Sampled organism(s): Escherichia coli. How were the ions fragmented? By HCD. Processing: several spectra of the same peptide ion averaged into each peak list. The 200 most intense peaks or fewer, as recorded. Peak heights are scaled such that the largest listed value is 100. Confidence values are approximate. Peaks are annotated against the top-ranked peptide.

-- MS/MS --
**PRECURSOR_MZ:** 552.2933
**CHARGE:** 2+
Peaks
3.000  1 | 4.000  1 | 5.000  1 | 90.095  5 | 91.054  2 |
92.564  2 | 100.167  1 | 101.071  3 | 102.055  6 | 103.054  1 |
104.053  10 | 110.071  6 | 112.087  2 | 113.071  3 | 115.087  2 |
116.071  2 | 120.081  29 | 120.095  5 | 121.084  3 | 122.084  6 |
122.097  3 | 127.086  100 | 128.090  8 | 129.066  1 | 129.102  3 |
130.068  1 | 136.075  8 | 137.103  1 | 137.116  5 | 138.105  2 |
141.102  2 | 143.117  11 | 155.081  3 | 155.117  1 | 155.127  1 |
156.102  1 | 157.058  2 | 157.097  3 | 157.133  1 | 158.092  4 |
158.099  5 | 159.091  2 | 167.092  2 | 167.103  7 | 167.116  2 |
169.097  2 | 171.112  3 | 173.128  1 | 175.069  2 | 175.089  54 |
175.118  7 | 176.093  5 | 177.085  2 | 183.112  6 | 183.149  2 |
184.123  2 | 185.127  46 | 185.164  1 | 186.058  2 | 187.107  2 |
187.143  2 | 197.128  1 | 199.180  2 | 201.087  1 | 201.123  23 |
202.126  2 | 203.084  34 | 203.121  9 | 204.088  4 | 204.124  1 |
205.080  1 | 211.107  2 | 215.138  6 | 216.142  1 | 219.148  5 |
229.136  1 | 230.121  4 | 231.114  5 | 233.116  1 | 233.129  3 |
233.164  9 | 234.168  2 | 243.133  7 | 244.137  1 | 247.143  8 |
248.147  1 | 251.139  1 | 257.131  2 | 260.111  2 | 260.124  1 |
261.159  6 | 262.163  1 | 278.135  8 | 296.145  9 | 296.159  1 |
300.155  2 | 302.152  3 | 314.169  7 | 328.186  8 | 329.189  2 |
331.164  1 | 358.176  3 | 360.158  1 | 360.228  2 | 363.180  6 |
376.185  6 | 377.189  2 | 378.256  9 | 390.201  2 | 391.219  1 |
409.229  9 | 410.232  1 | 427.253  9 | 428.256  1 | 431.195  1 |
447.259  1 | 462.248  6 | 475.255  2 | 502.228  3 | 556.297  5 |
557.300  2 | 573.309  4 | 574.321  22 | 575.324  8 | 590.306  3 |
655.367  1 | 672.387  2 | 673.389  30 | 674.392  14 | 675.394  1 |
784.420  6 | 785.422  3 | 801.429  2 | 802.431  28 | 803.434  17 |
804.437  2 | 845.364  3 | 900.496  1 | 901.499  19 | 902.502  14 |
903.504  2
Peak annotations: 102.055 -> Imm-E, 104.053 -> Imm-M, 120.081 -> Imm-F, 121.084 -> Imm-F 13C, 167.116 -> y1-H2O, 175.089 -> a2, 176.093 -> a2 13C, 185.127 -> y1, 203.084 -> b2, 203.121 -> MV-CO internal, 204.088 -> b2 13C, 204.124 -> MV-CO internal 13C, 215.138 -> LE-CO internal, 216.142 -> LE-CO internal 13C, 219.148 -> VF-CO internal, 231.114 -> MV internal, 233.164 -> FL-CO internal, 234.168 -> FL-CO internal 13C, 243.133 -> LE internal, 244.137 -> LE internal 13C, 247.143 -> VF internal, 248.147 -> VF internal 13C, 261.159 -> FL internal, 262.163 -> FL internal 13C, 296.159 -> y2-H2O, 302.152 -> b3, 314.169 -> y2, 328.186 -> VEV internal, 329.189 -> VEV internal 13C, 358.176 -> EVF-H2O internal, 360.158 -> MVE internal, 360.228 -> VFL internal, 376.185 -> EVF internal, 377.189 -> EVF internal 13C, 390.201 -> FLE internal, 427.253 -> y3, 428.256 -> y3 13C, 431.195 -> b4, 475.255 -> VEVF internal, 574.321 -> y4, 575.324 -> y4 13C, 673.389 -> y5, 674.392 -> y5 13C, 675.394 -> y5 13C2, 784.420 -> y6-H2O, 785.422 -> y6-H2O 13C, 802.431 -> y6, 803.434 -> y6 13C, 804.437 -> y6 13C2, 901.499 -> y7, 902.502 -> y7 13C, 903.504 -> y7 13C2
Peptide candidates:
1. AMVEVFLER(+10): confident
Modified residues: a heavy SILAC label on R9
Backbone bonds with an ion: 7 of 8
Organism: Escherichia coli
Order not shown by the fragments: A1-M2